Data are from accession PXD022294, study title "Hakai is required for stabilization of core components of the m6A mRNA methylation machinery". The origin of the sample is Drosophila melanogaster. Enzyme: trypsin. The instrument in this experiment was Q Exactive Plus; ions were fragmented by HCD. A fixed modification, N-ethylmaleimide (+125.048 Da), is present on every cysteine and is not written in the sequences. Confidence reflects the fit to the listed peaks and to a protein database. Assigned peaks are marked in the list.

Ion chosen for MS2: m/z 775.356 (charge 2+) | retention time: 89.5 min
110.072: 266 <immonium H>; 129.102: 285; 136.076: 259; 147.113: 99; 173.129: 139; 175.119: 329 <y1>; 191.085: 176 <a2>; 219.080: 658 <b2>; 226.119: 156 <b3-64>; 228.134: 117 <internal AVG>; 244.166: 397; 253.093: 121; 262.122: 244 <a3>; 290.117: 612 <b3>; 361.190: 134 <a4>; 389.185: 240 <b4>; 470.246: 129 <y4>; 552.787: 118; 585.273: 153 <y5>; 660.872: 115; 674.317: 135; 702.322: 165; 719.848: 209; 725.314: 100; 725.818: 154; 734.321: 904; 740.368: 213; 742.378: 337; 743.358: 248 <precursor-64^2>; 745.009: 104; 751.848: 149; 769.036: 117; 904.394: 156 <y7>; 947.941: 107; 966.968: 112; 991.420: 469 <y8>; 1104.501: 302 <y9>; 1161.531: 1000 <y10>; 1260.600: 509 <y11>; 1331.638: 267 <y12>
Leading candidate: M[Oxidation]AAVGLSW[Trp->Kynurenin]EDAHSR
ID confidence: 90%
Mods: oxidation on M1 and oxidation to kynurenine on W8; Chemical formula: C64H100N20O23S; Monoisotopic mass: 1548.6991 Da; Cleavages seen: 9 of 13; Measured neutral mass: 1548.697 Da; Stretches of unproven order: M1-A2, W8-E9, A11-S13